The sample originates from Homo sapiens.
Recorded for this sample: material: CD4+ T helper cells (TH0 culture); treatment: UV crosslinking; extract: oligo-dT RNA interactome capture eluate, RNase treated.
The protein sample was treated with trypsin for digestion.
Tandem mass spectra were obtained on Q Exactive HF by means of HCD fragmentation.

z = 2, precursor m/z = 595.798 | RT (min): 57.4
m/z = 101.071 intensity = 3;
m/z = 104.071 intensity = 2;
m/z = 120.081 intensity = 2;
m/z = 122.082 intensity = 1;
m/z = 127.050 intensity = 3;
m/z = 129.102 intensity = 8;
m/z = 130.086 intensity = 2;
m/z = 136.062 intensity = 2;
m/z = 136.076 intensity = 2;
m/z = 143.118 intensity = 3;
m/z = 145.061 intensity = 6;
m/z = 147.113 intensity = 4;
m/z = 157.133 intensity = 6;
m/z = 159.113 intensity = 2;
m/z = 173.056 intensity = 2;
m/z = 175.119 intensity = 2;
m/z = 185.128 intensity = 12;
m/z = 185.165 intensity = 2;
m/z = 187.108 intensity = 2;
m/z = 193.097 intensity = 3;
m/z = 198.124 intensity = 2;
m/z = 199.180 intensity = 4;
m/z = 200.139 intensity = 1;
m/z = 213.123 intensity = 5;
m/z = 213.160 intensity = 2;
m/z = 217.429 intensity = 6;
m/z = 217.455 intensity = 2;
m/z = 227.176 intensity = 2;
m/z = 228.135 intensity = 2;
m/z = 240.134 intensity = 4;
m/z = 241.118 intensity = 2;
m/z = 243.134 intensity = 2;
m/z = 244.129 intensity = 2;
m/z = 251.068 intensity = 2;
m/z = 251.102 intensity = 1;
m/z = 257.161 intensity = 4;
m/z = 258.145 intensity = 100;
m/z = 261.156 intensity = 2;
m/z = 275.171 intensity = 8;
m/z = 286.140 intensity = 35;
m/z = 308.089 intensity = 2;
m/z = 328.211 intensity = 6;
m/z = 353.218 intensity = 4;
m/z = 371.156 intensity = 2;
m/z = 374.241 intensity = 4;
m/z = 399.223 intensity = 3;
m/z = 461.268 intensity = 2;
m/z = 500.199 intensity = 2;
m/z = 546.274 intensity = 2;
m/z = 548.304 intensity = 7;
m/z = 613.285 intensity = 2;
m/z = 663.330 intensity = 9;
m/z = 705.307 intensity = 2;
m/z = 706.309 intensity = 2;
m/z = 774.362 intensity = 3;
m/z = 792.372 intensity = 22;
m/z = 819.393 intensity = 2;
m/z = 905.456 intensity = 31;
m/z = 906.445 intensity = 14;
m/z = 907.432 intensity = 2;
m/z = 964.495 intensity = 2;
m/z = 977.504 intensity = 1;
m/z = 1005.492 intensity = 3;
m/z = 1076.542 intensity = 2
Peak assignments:
mz,ion
147.113,y1 +K
275.171,y2 +Q
374.241,y3 +V
461.268,y4 +S
548.304,y5 +S
663.330,y6 +D
792.372,y7 +E
905.456,y8 +I
173.056,b1 +[+57.0215]-D
286.140,b2 +L
399.223,b3 +I
129.102,y1-H2O
130.086,y1-NH3
257.161,y2-H2O
774.362,y7-H2O
145.061,a1
258.145,a2
159.113,int(SV-CO)
187.108,int(SV)
199.180,int(LI-CO)
200.139,int(VQ-CO)
227.176,int(LI)
228.135,int(VQ)
243.134,int(IE)
101.071,imm(Q)
Leading candidate: [+57.0215]-DLIEDSSVQK
Match confidence: 0.70
Other possibilities: D[+57.0215]LIEDSSVQK, 0.15
Organism: Homo sapiens
Measured neutral mass: 1189.581 Da